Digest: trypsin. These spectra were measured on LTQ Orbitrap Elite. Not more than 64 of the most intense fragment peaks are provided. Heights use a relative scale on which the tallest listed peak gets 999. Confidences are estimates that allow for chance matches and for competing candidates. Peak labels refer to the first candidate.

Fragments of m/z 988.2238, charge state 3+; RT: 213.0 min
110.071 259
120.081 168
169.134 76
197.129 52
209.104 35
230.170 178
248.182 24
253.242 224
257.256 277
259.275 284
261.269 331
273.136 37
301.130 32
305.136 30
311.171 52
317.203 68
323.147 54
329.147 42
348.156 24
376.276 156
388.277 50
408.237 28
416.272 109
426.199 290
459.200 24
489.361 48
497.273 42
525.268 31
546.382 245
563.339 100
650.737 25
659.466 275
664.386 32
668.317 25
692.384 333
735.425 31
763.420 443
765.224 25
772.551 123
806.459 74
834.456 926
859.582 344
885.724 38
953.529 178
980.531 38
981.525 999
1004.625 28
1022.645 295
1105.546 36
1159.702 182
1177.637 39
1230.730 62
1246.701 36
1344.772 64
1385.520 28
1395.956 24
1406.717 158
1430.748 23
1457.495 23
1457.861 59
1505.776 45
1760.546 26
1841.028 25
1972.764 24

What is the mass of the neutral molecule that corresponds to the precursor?
From (m/z − 1.00728) × 3 we get 2961.650 Da.

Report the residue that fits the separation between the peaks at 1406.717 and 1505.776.
Here the gap is 99.059, a match for valine (V) with its residue mass of 99.068.

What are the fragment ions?
376.276	y1
489.361	y2
546.382	y3
659.466	y4
772.551	y5
859.582	y6
1022.645	y7
1159.702	y8
1230.730	y9
1344.772	y10
1457.861	y11
317.203	b1
416.272	b2
563.339	b3
692.384	b4
763.420	b5
834.456	b6
981.525	b7
1177.637	b9
1406.717	b11
1505.776	b12
1004.625	y7-H2O
664.386	y10-NH3^2
388.277	a2
735.425	a5
806.459	a6
953.529	a7
169.134	PV-CO internal
197.129	PV internal
209.104	AH internal
273.136	HY-CO internal
301.130	HY internal
311.171	PVN internal
323.147	NAH internal
329.147	VND internal
348.156	FEA internal
426.199	PVND internal
459.200	AHYS internal
525.268	PVNDV internal
110.071	immonium H
120.081	immonium F
230.170	cleaved tag

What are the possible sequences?
[TMT6plex]-SVFEAAFPVNDVINAHYSILGLK[TMT6plex]
Est. probability: 99%

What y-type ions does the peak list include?
y1, y2, y3, y4, y5, y6, y7, y8, y9, y10 and y11.